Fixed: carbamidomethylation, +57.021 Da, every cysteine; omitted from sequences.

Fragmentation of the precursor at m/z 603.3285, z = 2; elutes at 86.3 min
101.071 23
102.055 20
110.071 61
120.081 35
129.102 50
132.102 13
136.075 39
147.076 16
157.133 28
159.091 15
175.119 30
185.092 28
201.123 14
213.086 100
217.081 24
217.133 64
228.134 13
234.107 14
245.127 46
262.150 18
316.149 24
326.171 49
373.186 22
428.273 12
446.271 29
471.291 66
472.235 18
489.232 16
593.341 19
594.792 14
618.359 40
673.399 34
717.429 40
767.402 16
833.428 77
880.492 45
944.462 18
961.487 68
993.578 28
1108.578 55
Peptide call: PDLYVFPNLK
Match probability: 99%
Runners-up: none
Chemical formula: C59H88N12O15; Residues the ladder does not order: P1-D2, P7-K10
Annotation:
mz,ion
213.09,b(2)+
471.29,y(4)+
129.10,y(1)-H2O+
326.17,b(3)+
880.49,y(7)+
618.36,y(5)+
717.43,y(6)+
136.08,Y immonium
120.08,F immonium
185.09,a(2)+
993.58,y(8)+
489.23,b(4)+

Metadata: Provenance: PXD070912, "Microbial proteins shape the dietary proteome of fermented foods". Bead-beating lysis in 5% SDS, S-Trap digestion with trypsin, 1 µg peptides on 75 cm PepMap C18 nanoLC, 140 min gradient, Orbitrap Exploris 480 DDA top-15. Experimental condition: material: tempeh; extract: SDS lysate, S-Trap tryptic peptides. Digestion was done with trypsin. Acquisition: HCD on Orbitrap Exploris 480.